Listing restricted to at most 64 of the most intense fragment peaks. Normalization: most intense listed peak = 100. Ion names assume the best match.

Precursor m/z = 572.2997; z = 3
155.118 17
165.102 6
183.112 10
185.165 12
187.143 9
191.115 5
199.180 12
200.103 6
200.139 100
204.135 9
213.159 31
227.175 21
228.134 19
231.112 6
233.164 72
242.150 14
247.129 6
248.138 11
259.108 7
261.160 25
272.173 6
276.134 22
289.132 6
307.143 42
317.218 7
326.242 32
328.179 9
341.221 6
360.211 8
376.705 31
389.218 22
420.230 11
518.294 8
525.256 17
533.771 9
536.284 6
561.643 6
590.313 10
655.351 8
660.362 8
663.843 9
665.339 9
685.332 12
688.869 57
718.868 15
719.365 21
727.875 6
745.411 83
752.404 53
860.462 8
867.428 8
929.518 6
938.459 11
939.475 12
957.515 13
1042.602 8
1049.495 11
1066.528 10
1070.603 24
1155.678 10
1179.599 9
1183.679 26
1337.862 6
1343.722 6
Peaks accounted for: 233.164: a_2, 752.404: y_7, 376.705: y_7²⁺, 261.160: b_2, 389.218: b_3, 719.365: y_13-NH3²⁺, 525.256: y_10-NH3²⁺, 718.868: y_13-H2O²⁺, 938.459: y_9, 1049.495: y_10-NH3, 1066.528: y_10, 590.313: y_11²⁺, 663.843: y_12²⁺, 1179.599: y_11, 204.135: y_2, 328.179: y_6²⁺, 533.771: y_10²⁺, 518.294: y_5, 655.351: y_6, 867.428: y_8, 317.218: y_3, 727.875: y_13²⁺, 536.284: b_4
Proposed peptides:
* LFQFLQADPHNSLGK: very high, 99%
Mods: none
Elemental formula: C79H119N21O22
Calculated monoisotopic mass: 1713.8839 Da
Backbone bonds with an ion: 11 of 14
Precursor neutral mass: 1713.877 Da

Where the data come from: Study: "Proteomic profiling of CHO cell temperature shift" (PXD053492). The sample originates from Cricetulus griseus. Experimental condition: strain: CHO-K1 (monoclonal antibody producing); material: cells; medium: SFM-II; treatment: 37 °C (no shift). Cleavage enzyme: trypsin. Spectra were acquired by HCD fragmentation; the instrument was Orbitrap Eclipse.